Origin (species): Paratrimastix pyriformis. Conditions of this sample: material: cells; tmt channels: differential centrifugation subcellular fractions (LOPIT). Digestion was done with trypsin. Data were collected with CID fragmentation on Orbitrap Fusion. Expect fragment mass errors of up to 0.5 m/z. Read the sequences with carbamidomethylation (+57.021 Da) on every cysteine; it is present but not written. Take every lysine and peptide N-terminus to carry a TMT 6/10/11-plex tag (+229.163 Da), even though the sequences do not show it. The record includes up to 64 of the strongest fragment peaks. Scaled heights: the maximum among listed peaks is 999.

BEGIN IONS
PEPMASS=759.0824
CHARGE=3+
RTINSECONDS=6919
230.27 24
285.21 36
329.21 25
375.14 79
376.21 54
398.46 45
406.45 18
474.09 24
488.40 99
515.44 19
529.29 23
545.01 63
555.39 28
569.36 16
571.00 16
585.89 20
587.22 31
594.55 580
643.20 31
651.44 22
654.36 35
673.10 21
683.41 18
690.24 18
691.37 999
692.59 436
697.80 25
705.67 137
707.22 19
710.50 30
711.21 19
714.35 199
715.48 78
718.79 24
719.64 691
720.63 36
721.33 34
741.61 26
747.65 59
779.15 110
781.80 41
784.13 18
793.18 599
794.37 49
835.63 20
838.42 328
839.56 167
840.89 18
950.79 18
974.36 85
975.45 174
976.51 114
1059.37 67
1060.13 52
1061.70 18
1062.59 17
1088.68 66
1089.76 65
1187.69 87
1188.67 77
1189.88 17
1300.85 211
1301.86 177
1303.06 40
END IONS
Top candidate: VAENAPYNVLHFPSMK [secure]
Chemical formula: C99[13C]8H165N23[15N]2O27S | Calculated mass: 2274.2237 Da | Bond coverage: 6 of 15 | Protein: protein disulfide-isomerase (PAPYR_2003, A0ABQ8UVN5) | Organism: Paratrimastix pyriformis
Explained peaks: [(691.37, "y4+"), (719.64, "b11++"), (793.18, "b12++"), (838.42, "y5+"), (1300.85, "b10+"), (714.35, "b5+"), (975.45, "y6+"), (839.56, "y5+ isotope"), (976.51, "y6+ isotope"), (488.40, "y6++"), (1187.69, "y8+ or b9+"), (974.36, "y15++ or b7+"), (715.48, "b5+ isotope"), (781.80, "y11++"), (710.50, "b11-H2O++"), (329.21, "b1+"), (529.29, "b3+")]